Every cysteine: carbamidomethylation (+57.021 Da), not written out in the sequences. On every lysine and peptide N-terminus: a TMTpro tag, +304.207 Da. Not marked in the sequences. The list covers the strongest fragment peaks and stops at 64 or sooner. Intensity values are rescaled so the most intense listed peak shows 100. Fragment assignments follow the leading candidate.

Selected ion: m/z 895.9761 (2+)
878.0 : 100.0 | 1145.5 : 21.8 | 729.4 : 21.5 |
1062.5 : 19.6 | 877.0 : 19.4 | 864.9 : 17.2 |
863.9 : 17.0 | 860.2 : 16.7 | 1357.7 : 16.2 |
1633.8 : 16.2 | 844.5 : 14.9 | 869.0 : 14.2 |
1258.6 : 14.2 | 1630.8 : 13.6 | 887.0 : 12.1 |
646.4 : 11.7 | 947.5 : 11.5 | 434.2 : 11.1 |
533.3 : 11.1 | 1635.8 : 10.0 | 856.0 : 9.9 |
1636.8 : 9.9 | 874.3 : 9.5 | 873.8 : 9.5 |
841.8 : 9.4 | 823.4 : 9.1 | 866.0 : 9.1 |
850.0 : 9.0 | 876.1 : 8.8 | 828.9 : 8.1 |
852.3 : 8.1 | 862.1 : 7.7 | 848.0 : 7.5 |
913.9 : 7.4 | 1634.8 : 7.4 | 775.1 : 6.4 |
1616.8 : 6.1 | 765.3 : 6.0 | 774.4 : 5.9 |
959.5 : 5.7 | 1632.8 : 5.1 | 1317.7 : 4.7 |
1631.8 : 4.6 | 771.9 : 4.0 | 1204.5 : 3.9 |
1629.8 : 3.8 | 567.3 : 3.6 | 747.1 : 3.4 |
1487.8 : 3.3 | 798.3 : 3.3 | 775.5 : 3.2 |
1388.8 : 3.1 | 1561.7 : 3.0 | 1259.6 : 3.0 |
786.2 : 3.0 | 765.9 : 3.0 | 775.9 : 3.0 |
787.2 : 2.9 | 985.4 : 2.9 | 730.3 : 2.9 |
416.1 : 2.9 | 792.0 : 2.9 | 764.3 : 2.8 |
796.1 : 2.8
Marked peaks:
729.4,y7
844.5,y8
959.5,y9
1145.5,y11
1258.6,y12
1357.7,y13
434.2,b1
533.3,b2
646.4,b3
947.5,b6
1062.5,b7
1204.5,b9
1317.7,b10
1388.8,b11
1487.8,b12
1616.8,b13
887.0,parent-18^2
730.3,y7 M+1
1259.6,y12 M+1
Call: EVLGEDDAALAVER, probability 99%
Mods: only the fixed ones; Share of listed intensity explained: 31%; Backbone bonds with an ion: 11 of 13; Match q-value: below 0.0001; From protein: Thymidylate kinase (KY5_5111, A0A291QEJ7); Protein positions: 343-356; Organism: Streptomyces formicae; Neutral mass: 1789.938 Da; Residues the ladder does not order: G4-E5

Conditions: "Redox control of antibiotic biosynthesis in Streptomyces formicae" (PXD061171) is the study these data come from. The sample under study is from Streptomyces formicae. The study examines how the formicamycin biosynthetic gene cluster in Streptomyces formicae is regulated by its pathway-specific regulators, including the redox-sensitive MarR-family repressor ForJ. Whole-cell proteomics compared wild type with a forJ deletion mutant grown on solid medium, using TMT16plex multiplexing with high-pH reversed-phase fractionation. Conditions of this sample: material: whole-cell biomass; medium: SFM agar; time: 5 days growth. Proteolysis: trypsin. MS2 spectra: CID, acquired on Orbitrap Eclipse. Fragment tolerance: 0.5 m/z.